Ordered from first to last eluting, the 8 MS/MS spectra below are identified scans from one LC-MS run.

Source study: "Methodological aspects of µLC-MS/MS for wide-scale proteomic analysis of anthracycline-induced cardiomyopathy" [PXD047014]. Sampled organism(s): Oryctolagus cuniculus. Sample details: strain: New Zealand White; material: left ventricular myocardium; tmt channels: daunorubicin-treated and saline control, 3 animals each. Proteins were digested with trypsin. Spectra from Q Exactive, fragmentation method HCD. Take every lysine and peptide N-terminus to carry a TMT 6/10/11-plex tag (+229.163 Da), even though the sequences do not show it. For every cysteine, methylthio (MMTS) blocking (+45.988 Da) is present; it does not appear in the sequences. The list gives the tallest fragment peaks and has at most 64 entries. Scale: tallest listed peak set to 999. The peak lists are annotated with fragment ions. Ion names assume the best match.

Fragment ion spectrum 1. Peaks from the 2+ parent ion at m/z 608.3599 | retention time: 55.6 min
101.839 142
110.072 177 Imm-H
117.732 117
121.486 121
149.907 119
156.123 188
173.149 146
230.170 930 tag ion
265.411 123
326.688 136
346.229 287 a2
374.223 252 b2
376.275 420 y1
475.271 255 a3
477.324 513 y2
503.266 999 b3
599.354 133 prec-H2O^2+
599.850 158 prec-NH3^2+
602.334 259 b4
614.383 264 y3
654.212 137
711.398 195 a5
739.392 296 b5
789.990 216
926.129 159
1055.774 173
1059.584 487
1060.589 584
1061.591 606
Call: GSEVHTK
Conf.: 98%
Precursor mass error: +2.3 ppm | Measured neutral mass: 1214.705 Da

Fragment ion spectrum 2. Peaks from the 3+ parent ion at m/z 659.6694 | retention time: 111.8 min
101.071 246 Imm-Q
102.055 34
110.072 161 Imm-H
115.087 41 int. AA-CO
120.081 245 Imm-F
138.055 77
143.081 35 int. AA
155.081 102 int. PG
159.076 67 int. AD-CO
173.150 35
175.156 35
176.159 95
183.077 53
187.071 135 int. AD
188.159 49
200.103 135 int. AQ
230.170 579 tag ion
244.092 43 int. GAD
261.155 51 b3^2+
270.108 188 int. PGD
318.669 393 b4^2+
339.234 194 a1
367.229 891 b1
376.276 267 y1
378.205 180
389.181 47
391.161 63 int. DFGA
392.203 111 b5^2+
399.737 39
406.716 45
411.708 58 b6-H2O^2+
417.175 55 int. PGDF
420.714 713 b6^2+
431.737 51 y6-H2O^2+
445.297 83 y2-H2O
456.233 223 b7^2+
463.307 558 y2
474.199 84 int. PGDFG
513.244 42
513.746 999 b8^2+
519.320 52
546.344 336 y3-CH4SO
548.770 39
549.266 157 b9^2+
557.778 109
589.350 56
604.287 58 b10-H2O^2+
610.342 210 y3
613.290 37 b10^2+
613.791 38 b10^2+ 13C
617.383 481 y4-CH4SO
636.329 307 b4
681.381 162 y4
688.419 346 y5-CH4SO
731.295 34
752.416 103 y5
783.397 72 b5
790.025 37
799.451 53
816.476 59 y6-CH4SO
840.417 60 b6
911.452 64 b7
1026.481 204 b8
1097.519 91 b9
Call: HPGDFGADAQAAM[+15.9949]SK
Conf.: 99%
Precursor mass error: +1.8 ppm | Measured neutral mass: 1975.986 Da

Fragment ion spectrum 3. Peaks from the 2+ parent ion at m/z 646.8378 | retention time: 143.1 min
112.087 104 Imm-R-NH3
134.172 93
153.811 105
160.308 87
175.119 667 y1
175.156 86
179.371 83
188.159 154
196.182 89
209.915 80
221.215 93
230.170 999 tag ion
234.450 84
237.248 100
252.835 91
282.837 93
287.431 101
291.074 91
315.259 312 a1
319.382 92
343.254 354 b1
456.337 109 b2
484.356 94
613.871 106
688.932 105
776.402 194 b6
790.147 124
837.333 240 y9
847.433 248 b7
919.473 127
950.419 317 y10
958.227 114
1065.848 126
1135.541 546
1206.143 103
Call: LLCGGGAAAER
Conf.: 99%
Precursor mass error: +2.4 ppm | Measured neutral mass: 1291.661 Da

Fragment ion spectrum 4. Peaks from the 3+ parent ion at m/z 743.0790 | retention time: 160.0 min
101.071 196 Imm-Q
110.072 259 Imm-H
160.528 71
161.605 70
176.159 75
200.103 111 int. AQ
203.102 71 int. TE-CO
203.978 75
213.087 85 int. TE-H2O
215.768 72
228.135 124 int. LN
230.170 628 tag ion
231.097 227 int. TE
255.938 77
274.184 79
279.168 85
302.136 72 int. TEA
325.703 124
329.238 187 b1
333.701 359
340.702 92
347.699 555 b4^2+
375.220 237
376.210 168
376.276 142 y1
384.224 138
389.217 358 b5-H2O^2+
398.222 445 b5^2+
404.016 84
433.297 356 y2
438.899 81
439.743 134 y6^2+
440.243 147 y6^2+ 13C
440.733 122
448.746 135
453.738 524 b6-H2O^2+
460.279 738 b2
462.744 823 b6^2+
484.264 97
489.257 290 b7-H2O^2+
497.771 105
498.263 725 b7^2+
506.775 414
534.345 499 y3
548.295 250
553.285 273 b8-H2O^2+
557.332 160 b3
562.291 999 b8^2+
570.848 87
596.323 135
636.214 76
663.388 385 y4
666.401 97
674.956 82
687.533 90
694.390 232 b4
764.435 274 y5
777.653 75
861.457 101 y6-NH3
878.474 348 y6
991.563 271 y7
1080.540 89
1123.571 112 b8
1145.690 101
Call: VMPHTEAQILNTETGK
Conf.: 99%
Precursor mass error: +3.0 ppm | Measured neutral mass: 2226.215 Da

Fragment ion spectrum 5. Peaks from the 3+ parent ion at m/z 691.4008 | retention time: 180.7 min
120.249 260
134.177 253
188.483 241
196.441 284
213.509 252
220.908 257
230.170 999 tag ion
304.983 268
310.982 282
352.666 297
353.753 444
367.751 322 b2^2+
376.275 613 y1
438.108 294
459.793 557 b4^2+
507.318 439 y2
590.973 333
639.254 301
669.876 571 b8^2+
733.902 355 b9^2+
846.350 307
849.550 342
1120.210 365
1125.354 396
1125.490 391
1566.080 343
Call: KFPSGTFDQVMK
Conf.: 99%
Precursor mass error: +2.9 ppm | Measured neutral mass: 2071.181 Da

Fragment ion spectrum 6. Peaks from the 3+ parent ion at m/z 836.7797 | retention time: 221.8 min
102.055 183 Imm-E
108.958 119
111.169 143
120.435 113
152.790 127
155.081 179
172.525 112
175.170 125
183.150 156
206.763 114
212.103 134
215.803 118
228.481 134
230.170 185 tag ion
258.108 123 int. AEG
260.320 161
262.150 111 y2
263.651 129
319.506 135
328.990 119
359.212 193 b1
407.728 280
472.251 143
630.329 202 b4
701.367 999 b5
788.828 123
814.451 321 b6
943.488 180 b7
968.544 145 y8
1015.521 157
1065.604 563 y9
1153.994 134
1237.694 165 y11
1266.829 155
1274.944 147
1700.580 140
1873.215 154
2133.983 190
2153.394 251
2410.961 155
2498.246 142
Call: EAAEAIEAEGATAPLTELLHSR
Conf.: 90%
Precursor mass error: +4.1 ppm | Measured neutral mass: 2507.317 Da

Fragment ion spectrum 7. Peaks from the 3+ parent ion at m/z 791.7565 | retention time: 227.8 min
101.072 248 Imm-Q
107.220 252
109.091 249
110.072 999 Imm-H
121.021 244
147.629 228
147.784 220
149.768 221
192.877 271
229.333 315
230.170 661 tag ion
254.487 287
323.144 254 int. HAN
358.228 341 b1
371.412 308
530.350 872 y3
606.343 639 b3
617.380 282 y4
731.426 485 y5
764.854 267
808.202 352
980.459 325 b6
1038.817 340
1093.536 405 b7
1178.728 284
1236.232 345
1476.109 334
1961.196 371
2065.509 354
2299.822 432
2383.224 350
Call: QFTPCQLLIDHANSPGK
Conf.: 90%
Precursor mass error: +3.8 ppm | Measured neutral mass: 2372.248 Da

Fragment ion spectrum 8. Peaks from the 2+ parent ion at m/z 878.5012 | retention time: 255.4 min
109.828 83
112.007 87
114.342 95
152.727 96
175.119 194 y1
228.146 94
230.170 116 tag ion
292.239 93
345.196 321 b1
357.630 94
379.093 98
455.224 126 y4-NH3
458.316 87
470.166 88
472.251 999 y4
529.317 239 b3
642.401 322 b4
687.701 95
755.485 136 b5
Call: DLAILLGMLDPAER
Conf.: 90%
Precursor mass error: +4.3 ppm | Measured neutral mass: 1754.988 Da